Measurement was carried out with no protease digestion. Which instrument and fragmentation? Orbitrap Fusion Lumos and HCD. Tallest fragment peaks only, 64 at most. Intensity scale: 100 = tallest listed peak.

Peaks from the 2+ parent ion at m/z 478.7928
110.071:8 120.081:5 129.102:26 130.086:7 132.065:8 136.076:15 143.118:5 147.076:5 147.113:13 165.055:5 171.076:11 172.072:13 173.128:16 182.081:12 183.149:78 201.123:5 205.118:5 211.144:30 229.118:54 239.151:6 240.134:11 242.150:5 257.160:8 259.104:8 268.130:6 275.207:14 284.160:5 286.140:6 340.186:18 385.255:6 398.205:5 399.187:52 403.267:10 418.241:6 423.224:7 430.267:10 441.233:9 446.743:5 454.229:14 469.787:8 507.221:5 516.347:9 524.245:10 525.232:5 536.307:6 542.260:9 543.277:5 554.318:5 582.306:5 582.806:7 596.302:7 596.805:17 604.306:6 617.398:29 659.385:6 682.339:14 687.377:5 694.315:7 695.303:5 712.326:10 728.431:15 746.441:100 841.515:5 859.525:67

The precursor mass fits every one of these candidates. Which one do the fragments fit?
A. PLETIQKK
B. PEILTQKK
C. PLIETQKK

A (PLETIQKK).

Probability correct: 99%
Explained peaks: y1 +K (147.113), y2 +K (275.207), y3 +Q (403.267), y4 +I (516.347), y5 +T (617.398), y6 +E (746.441), y7 +L (859.525), y7²⁺ (430.267), b2 +PL (211.144), b3 +E (340.186), b4 +T (441.233), b5 +I (554.318), y1-H2O (129.102), y1-NH3 (130.086), y3-H2O (385.255), y6-H2O (728.431), y7-H2O (841.515), b4-H2O (423.224), b5-H2O (536.307), a2 (183.149), parent-H2O²⁺ (469.787), internal IQ (242.150), internal QK (257.160)